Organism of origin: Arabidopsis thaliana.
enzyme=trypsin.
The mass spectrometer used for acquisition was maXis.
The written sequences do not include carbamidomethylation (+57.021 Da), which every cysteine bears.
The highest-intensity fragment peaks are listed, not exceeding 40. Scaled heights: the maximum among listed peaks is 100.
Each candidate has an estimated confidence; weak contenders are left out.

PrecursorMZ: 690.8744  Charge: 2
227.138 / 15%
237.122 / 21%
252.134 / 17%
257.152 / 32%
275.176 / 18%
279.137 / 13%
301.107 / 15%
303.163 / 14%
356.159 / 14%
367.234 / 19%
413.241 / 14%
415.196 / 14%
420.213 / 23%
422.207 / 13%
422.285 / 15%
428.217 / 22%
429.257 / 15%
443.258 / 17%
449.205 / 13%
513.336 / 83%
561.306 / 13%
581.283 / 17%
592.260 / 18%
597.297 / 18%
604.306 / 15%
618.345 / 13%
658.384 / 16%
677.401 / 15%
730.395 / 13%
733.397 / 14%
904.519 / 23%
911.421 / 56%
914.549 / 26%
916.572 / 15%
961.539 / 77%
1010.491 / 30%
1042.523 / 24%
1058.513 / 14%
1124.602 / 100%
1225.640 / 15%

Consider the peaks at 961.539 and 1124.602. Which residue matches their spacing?
That is a gap of 163.063, so it matches tyrosine (Y) (residue mass 163.063).

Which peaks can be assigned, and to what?
513.34 [y5]; 904.52 [y8]; 961.54 [y9]; 1124.60 [y10]; 1225.64 [y11]; 257.15 [b2]; 420.21 [b3]; 592.26 [b5]; 367.23 [internal PLGV]; 449.21 [internal YGDI]

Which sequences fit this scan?
(ac)-ITYGDIYPLGVK
Confidence in the match: 90%
Competing matches: none

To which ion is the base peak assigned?
Ion: y10. m/z: 1124.602. Corresponds to the last 10 residues (YGDIYPLGVK), charge 1+.

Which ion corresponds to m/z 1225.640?
The ion y11 gives the peak at m/z 1225.640; it corresponds to the last 11 residues (TYGDIYPLGVK), charge 1+.